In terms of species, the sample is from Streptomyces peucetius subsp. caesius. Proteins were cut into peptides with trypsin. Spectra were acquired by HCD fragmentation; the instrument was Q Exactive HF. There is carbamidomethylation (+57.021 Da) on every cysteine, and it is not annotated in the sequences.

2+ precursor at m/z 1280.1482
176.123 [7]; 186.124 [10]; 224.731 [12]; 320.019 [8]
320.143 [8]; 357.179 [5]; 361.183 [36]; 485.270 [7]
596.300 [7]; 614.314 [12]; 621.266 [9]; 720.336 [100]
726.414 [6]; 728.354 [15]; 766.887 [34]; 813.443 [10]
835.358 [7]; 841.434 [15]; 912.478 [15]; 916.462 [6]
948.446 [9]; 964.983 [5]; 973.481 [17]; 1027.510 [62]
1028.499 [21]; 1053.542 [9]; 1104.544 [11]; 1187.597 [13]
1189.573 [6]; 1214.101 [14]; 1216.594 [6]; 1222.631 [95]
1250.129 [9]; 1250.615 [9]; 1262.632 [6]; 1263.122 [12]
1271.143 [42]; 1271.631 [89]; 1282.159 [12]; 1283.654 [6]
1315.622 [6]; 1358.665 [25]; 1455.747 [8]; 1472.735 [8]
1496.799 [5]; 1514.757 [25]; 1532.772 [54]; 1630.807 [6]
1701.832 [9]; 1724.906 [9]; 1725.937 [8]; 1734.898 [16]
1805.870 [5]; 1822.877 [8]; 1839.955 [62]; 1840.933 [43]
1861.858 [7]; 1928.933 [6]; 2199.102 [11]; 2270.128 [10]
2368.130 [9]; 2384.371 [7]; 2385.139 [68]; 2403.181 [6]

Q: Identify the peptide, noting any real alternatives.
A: DALGKENIADLSVERLDVMEADR
Estimated probability: 99%
Close rivals: none found

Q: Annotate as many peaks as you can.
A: internal GK = 186.124, b4 = 357.179, y3 = 361.183, b5 = 485.270, b6-H2O = 596.300, b6 = 614.314, y5 = 621.266, y6 = 720.336, b7 = 728.354, y13²⁺ = 766.887, a8 = 813.443, y7 = 835.358, b8 = 841.434, b9 = 912.478, y16²⁺ = 916.462, y8 = 948.446, y17-NH3²⁺ = 964.983, y17²⁺ = 973.481, b10 = 1027.510, y9 = 1104.544, y22-NH3²⁺ = 1214.101, y22²⁺ = 1222.631, prec-H2O²⁺ = 1271.143, prec-NH3²⁺ = 1271.631, y11-NH3 = 1315.622, b14 = 1455.747, y13-H2O = 1514.757, y13 = 1532.772, y15-NH3 = 1701.832, b16 = 1724.906, b17 = 1839.955, y17-NH3 = 1928.933, b20 = 2199.102, b21 = 2270.128, b22-NH3 = 2368.130, b22 = 2385.139

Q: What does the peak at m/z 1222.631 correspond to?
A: Ion y22²⁺ is the peak at m/z 1222.631: the last 22 residues (ALGKENIADLSVERLDVMEADR), charge 2+.

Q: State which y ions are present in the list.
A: y3, y5, y6, y7, y8, y9, y13, y16, y17 and y22.

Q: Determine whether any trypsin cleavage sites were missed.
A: Yes: after K5 and R15 (2 in all).

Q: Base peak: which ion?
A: m/z 720.336 corresponds to y6, i.e. the last 6 residues (VMEADR), charge 1+.